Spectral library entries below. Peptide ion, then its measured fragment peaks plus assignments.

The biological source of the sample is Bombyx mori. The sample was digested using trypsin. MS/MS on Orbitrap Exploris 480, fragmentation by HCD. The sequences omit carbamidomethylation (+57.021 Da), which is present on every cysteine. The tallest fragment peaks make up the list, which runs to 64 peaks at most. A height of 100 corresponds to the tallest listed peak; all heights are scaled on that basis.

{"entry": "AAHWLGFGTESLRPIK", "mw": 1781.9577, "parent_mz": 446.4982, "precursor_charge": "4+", "Mz": [159.0767,159.0923,170.0608,171.0775,173.1290,175.1198,177.1027,183.1136,183.1494,187.0698,187.0880,198.1284,199.1810,201.1240,203.1016,204.1353,205.0982,209.1048,218.1504,219.0804,227.1765,242.1873,247.0756,255.1327,260.1425,260.1975,270.1083,272.1726,273.1593,276.1607,280.1415,288.1357,300.1558,304.6706,331.2349,346.1429,348.2050,357.2437,360.0298,361.0273,375.2508,412.7578,421.7591,428.2515,429.2389,438.2260,458.3116,466.2198,472.2852,491.7886,500.7948,513.3577,565.3325,574.3303,593.3452,606.3632,622.3690,626.4377,636.3266,644.3422,666.3569,713.4713,842.5107,1000.5809], "RelativeIntensity": [33,83,17,15,12,29,53,26,21,27,14,12,34,80,14,12,21,18,13,46,41,16,76,20,36,100,12,19,27,66,64,22,30,18,64,18,12,33,23,16,15,16,15,19,63,17,12,22,21,24,51,15,16,12,12,53,12,24,44,12,16,78,48,25], "label": ["","imm. W","","","","","","","","","","","","","","","","","","","","y2-H2O","","","","y2","","","","","b3","","","","","","","","","","","y7-H2O++","y7++","","","a4","","b4","y8++","y9-H2O++","y9++","y4","","y10++","","","","y5","b6","","","y6","y7","y9"]}
Assignment confidence: confident, 99%

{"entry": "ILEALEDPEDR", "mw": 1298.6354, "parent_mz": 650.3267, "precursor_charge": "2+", "Mz": [136.0761,147.1131,157.1338,159.0919,171.1133,173.0926,173.1289,175.1195,185.1289,199.1810,201.0875,201.1237,215.1400,227.1761,229.1184,235.1453,239.1513,240.1342,243.1346,244.0945,258.1458,276.1566,290.1469,296.1641,310.1403,310.1870,314.1730,356.2192,358.1603,399.2653,404.2012,427.2558,439.2207,480.2951,499.2160,516.2425,552.3096,569.3436,631.2700,632.2841,641.3651,641.8607,668.4157,686.4242,742.3072,760.3129,782.4535,815.4724,872.4864,873.3859,883.5085,889.4635,911.4974,944.4351,971.5516,996.5900,1024.5817,1025.6035,1055.4640,1072.6157,1073.4764,1125.6278,1153.6252,1186.5638], "RelativeIntensity": [17,17,5,4,10,3,7,28,6,70,7,4,9,41,2,2,4,4,15,3,12,8,12,3,2,2,16,12,3,3,3,9,2,8,6,100,3,3,17,3,2,3,6,4,3,28,6,3,15,22,4,2,22,37,3,2,6,2,8,3,50,3,7,10], "label": ["","","int AL-CO","","","int EA-CO","","y1","int AL","a2","int EA","","int LE-CO","b2","","","","","int LE","","","","y2","int LEA-H2O","","","int LEA","b3","int LED","","","b4","","","y4-NH3","y4","","","y5","","","","","","y6-H2O","y6","","","","","","","","y8","","","","","y9-H2O","","y9","","","y10"]}
Assignment confidence: confident, 99%

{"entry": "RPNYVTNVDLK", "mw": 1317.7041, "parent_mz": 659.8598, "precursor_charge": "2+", "Mz": [147.1132,153.0662,157.1095,158.0931,159.0920,170.0929,173.1289,175.1195,186.1244,191.0822,201.1238,214.1196,218.0963,226.1196,242.1862,244.1667,246.0914,258.1624,260.1976,261.1568,286.1554,322.1550,338.1834,344.1720,347.2300,374.2404,375.2251,383.2332,414.2146,460.3150,531.2728,577.2978,582.2527,602.3449,616.3059,630.3373,641.3419,642.3321,643.3190,650.8597,651.3542,681.3218,682.3248,731.3872,765.3640,828.3840,839.3664,840.3717,845.4286,879.3869,880.3922,916.5027,944.4139,944.4694,967.4326,968.4330,987.5434,991.4187,1007.4435,1008.4472,1042.5020,1059.5254,1072.4419,1172.6073], "RelativeIntensity": [48,4,5,4,7,18,4,28,5,5,9,4,11,4,6,4,4,7,47,11,10,4,26,4,7,15,9,6,4,6,5,4,6,4,17,12,6,17,4,4,8,4,4,7,5,5,4,4,22,5,9,13,5,5,4,6,5,4,4,9,12,100,6,12], "label": ["y1","","","","","","int VT-CO","","int NV-CO","","int VT","int NV","","","y2-H2O","","","","y2","","y5-NH3++","","","","","","y3","","b7-H2O++","","b4","","","a5","","b5","","","","p-H2O++","p-NH3++","","","b6","","","","","b7","","","","","","","","","","","","b9-NH3","b9","","b10"]}
Assignment confidence: confident, 99%

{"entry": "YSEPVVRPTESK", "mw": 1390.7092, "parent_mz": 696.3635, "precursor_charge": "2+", "Mz": [147.1131,169.1341,175.1193,178.0863,189.0875,197.1289,199.0719,199.1069,205.0977,216.0658,216.1348,217.0820,223.1082,227.1026,233.0926,234.1007,234.1453,244.1655,251.1031,334.1411,345.1748,362.1355,380.1473,418.2105,452.2980,454.1939,497.7888,506.7943,543.2756,561.2895,562.3094,571.3151,614.8310,632.3474,678.3312,679.3358,687.3613,687.8562,717.3909,779.4426,799.4380,816.4598,831.4395,866.4731,884.4871,890.4826,908.4781,915.5292,977.5074,994.5676,995.5534,996.5411,1012.5804,1123.6229,1124.6034,1130.5913,1141.6215,1158.5809,1210.6504,1217.6075,1228.6554,1245.6167,1263.6205,1264.6130], "RelativeIntensity": [15,7,6,3,3,6,9,2,2,5,5,5,21,2,36,4,31,2,19,3,2,19,4,5,3,5,5,65,2,8,21,9,10,3,3,4,4,4,12,11,2,15,5,4,9,3,2,10,2,6,8,3,100,3,2,3,12,12,2,2,14,3,2,2], "label": ["y1","int PV-CO","","","int SE-CO","int PV","int SE-H2O","int PT","","","y2-H2O","int SE","a2","int EP","b2-H2O","","y2","","b2","","y3-H2O","b3-H2O","b3","","int PVVR","","y9-H2O++","y9++","y5-H2O","y5","y10-H2O++","y10++","y11++","","","","p-H2O++","p-NH3++","y6","","y7-NH3","y7","b7","","","","","y8","","y9-H2O","y9-NH3","","y9","y10-H2O","y10-NH3","a10","y10","b10","y11-H2O","","y11","b11","",""]}
Assignment confidence: confident, 99%

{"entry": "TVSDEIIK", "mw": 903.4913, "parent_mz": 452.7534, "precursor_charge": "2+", "Mz": [101.0712,102.0552,104.0531,110.0715,112.0871,113.0711,120.0810,128.1072,129.1024,130.0866,136.0759,141.1028,143.1183,147.1131,155.1181,157.0973,157.1337,158.0910,159.0924,169.1340,173.1288,173.1431,175.1192,185.1652,186.1238,197.1289,199.1807,201.1238,203.0665,205.1008,215.1393,217.1373,233.0962,233.1319,233.1645,243.1344,244.1659,260.1973,261.1266,332.1096,358.1614,362.1774,373.2826,375.1690,379.1978,399.1978,416.2263,417.1921,445.1938,493.2785,502.3253,516.2088,529.3141,558.2761,617.3542,626.3177,643.3560,644.2645,683.3359,703.3976,704.3848,756.4394,766.4259,803.4574], "RelativeIntensity": [12,4,5,8,2,2,16,10,29,12,10,3,3,21,3,9,3,2,2,6,100,2,10,2,2,3,2,13,6,6,3,2,2,8,2,2,6,12,5,25,2,2,3,2,4,3,13,4,15,2,4,3,3,2,2,2,8,2,3,3,37,2,3,2], "label": ["","imm. E","","","","","","","y1-H2O","y1-NH3","","","","y1","","","","","","","a2","","","","","","","b2","int SD","","int EI-CO","","","","","int EI","","y2","","int SDE","int DEI","","y3","","","","","","int SDEI","","y4","","","","y5","","","","","","y6","","","y7"]}
Assignment confidence: confident, 99%